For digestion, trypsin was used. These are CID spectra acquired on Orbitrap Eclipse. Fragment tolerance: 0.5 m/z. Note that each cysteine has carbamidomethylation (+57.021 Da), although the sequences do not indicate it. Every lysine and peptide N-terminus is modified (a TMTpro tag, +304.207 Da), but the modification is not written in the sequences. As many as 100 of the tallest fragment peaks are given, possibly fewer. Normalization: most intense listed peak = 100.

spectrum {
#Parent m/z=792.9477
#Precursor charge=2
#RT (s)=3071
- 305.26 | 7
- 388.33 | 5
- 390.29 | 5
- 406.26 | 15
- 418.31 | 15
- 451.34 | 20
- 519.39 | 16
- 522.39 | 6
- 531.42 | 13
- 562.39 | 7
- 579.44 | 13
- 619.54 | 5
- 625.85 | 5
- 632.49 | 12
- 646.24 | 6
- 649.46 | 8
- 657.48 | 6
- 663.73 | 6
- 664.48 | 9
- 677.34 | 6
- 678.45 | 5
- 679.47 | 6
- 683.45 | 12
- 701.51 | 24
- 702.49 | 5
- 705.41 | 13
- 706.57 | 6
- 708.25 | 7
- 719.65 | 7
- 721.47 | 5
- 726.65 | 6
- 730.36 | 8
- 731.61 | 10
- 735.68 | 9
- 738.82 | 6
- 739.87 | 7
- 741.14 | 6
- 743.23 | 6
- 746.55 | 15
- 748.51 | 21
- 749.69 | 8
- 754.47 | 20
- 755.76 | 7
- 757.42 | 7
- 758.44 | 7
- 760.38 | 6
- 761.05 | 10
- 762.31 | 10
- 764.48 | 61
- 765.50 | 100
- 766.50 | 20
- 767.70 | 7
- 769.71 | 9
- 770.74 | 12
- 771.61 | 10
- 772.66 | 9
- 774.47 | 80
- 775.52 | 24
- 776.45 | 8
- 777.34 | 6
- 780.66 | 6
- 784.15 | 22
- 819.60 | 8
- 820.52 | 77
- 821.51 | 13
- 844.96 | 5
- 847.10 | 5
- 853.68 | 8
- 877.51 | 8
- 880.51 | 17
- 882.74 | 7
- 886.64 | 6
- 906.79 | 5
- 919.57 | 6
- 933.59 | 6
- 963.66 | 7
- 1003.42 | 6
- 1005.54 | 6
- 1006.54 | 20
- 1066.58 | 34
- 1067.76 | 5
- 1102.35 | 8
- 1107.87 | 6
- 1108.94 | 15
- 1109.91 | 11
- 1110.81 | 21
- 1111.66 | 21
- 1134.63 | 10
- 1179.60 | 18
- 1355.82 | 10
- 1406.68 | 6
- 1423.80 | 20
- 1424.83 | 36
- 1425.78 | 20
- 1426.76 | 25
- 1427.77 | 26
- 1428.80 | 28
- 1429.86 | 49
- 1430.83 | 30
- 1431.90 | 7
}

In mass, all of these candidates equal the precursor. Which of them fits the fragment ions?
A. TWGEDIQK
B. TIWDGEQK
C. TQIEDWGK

TIWDGEQK (B). A count of matched b and y ions gives 7 for A, 14 for B and 5 for C.

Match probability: 0.99
Fragment assignments: 765.50 -> y4+, 820.52 -> b4+, 1066.58 -> y6+, 784.15 -> parent-H2O++, 451.34 -> y1+, 766.50 -> y4+ isotope, 1006.54 -> b6+, 1179.60 -> y7+, 880.51 -> y5+, 519.39 -> b2+, 406.26 -> b1+, 705.41 -> b3+, 579.44 -> y2+, 821.51 -> b4+ isotope, 1134.63 -> b7+, 877.51 -> b5+, 562.39 -> y2-NH3+, 706.57 -> b3+ isotope, 1067.76 -> y6+ isotope